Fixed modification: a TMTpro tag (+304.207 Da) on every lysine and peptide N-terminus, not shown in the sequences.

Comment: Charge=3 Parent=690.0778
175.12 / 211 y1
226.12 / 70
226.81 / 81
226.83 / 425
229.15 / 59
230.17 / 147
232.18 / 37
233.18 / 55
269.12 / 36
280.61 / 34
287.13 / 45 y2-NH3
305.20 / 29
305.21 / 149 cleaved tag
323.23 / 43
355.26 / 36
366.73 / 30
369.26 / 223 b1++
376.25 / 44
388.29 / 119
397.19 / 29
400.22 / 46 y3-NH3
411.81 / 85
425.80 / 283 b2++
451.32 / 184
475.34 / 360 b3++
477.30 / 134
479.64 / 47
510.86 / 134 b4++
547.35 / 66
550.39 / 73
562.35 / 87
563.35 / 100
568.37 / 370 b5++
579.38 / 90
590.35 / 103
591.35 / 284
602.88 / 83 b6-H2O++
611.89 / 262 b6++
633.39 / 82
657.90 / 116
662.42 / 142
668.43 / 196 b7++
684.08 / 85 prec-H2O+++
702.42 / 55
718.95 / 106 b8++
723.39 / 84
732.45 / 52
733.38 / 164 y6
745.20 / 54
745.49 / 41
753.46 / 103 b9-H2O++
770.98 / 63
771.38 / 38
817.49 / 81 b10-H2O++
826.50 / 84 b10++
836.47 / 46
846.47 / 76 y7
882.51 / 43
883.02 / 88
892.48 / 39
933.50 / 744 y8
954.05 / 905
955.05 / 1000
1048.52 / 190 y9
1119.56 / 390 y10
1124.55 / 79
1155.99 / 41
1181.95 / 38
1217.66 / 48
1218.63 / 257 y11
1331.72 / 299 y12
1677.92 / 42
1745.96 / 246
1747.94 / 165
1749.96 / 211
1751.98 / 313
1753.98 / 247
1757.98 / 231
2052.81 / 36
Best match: KLVADSITSQLER (0.99)
Molecular formula: C78[13C]14H160N20[15N]4O28
Theoretical neutral mass: 2067.2185 Da
Error: -3.3 ppm
Explained intensity: 41%
Cleavages seen: 10 of 12
Measured neutral mass: 2067.212 Da
Termini: one end was not made by the enzyme
Order taken from the database: S9-Q10, L11-E12

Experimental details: Proteolysis: trypsin. MS/MS acquired on Orbitrap Fusion Lumos.